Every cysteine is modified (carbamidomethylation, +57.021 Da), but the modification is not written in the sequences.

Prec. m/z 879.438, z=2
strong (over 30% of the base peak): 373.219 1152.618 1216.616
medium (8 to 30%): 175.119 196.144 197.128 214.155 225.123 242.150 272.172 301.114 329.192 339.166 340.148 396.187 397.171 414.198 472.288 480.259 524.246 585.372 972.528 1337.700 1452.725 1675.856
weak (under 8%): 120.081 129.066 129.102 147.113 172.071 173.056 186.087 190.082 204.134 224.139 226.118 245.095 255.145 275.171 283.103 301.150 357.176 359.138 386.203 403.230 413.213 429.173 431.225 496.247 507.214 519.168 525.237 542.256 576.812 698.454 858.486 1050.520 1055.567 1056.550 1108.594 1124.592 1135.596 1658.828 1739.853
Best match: QLDGQPM(+15.99)NCLLVTPR 99%
PTMs: oxidation on M7 | Molecular formula: C73H124N22O24S2 | Backbone bonds with an ion: 12 of 14 | Protein: Polymerase delta-interacting protein 3 isoform X1 (LOC118266647, A0A9R0D0H4) | Protein positions: 327-341 | Observed mass: 1756.861 Da
Matched peaks:
175.119,y1
272.172,y2
373.219,y3
472.288,y4
585.372,y5
698.454,y6
858.486,y7
972.528,y8
1216.616,y10
242.150,b2
357.176,b3
414.198,b4
542.256,b5
255.145,y2-NH3
1055.567,y9-CH4SO
1152.618,y10-CH4SO
1337.700,y12-CH4SO
1452.725,y13-CH4SO
224.139,b2-H2O
225.123,b2-NH3
339.166,b3-H2O
340.148,b3-NH3
396.187,b4-H2O
397.171,b4-NH3
524.246,b5-H2O
214.155,a2
386.203,a4
173.056,internal DG
186.087,internal GQ
226.118,internal QP
245.095,internal PM(+15.99)
301.114,internal DGQ
359.138,internal PM(+15.99)N
519.168,internal PM(+15.99)NC

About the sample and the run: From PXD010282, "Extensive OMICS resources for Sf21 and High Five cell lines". Species in the dataset: Spodoptera frugiperda and Trichoplusia ni. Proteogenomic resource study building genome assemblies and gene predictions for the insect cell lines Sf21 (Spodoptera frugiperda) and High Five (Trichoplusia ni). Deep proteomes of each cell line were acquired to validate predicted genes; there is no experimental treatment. Sample conditions: strain: Sf21; material: cells; extract: tryptic peptides, high pH reversed-phase prefractionated; method: MaxQuant Andromeda peak list, HCD FTMS. Cleavage enzyme: trypsin. These are deconvoluted peaks, so an ion of higher charge, the precursor included, can appear at its 1+ m/z.